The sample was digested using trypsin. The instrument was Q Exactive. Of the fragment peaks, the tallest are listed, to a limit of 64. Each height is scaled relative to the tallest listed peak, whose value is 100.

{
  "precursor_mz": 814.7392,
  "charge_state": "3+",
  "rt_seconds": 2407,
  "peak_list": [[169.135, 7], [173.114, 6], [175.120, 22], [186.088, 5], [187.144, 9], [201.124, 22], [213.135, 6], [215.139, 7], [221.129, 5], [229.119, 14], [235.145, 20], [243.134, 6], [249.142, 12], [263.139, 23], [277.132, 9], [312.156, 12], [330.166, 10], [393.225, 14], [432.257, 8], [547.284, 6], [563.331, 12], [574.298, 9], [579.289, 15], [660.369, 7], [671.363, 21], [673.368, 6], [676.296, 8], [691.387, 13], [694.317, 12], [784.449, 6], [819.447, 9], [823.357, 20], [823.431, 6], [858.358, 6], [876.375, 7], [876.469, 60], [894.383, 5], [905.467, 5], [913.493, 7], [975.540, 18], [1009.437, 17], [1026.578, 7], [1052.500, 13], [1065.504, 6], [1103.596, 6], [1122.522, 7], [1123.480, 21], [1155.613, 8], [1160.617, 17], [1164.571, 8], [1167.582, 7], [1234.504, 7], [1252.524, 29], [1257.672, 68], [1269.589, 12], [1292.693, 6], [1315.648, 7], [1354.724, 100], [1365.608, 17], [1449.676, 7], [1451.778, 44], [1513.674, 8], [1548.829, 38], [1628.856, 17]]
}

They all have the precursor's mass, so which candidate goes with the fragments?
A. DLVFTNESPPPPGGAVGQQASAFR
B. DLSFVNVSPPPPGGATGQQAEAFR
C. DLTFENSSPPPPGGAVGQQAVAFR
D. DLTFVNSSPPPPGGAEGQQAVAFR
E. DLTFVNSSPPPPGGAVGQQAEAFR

DLTFENSSPPPPGGAVGQQAVAFR, option C. The b and y ions that match come to 3 for A, 3 for B, 16 for C, 8 for D and 4 for E.

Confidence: 99%
Identified fragments: {"y1": 175.120, "internal-GQ": 186.088, "internal-LT-CO": 187.144, "a2": 201.124, "internal-LT": 215.139, "b2": 229.119, "b3-H2O": 312.156, "b3": 330.166, "y3": 393.225, "y5": 563.331, "y6": 691.387, "y7": 819.447, "b8-H2O": 876.375, "y8": 876.469, "b8": 894.383, "y9": 975.540, "y11": 1103.596, "y12": 1160.617, "y13": 1257.672, "y14": 1354.724, "b15-H2O": 1449.676, "y15": 1451.778, "y16": 1548.829}
Further peaks fit a co-eluting peptide: VYIENWEDFQER, charge 2, m/z 814.37; its peaks: b2 263.139, y4 579.289, y5 694.317, y6 823.357, y7 1009.437, y8 1123.480, y9 1252.524, y10 1365.608